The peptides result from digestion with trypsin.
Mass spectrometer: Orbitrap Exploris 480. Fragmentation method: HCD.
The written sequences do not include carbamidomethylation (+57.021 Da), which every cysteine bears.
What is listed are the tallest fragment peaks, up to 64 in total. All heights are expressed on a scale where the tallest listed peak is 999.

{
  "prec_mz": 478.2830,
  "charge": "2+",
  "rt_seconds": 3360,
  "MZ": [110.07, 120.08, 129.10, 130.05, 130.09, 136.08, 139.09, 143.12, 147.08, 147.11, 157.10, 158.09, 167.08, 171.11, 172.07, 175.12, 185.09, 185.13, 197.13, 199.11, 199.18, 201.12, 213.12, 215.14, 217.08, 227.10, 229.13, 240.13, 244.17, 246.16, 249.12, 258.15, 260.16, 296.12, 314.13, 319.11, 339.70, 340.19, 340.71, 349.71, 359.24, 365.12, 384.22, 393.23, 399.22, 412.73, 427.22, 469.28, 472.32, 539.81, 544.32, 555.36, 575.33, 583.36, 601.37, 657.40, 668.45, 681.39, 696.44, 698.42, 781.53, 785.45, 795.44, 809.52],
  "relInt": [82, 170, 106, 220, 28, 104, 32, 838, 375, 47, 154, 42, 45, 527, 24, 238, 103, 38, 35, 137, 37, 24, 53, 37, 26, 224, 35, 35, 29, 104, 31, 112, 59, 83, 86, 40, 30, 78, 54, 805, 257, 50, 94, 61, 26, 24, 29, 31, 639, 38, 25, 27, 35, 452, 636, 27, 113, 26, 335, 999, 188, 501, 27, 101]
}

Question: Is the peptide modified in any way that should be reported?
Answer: No.

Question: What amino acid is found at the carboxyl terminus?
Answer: Arginine, symbol R.

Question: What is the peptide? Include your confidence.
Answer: GLSPEILAR [almost certain, 99%]

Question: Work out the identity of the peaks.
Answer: y1 +R = 175.12 | y2 +A = 246.16 | y3 +L = 359.24 | y4 +I = 472.32 | y5 +E = 601.37 | y6 +P = 698.42 | y6++ = 349.71 | y7 +S = 785.45 | y7++ = 393.23 | b2 +GL = 171.11 | b3 +S = 258.15 | y1-NH3 = 158.09 | y2-NH3 = 229.13 | y5-H2O = 583.36 | y6-NH3 = 681.39 | y6-H2O++ = 340.71 | y7-H2O++ = 384.22 | b3-H2O = 240.13 | a2 = 143.12 | prec-H2O++ = 469.28 | int(SP-CO) = 157.10 | int(SP-H2O) = 167.08 | int(SP) = 185.09 | int(LA) = 185.13 | int(PE-CO) = 199.11 | int(LS) = 201.12 | int(PE) = 227.10 | int(SPE-H2O) = 296.12 | int(SPE) = 314.13 | int(PEI) = 340.19 | int(LSPE) = 427.22

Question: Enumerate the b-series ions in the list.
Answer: b2 and b3.

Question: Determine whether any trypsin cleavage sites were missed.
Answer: No, none.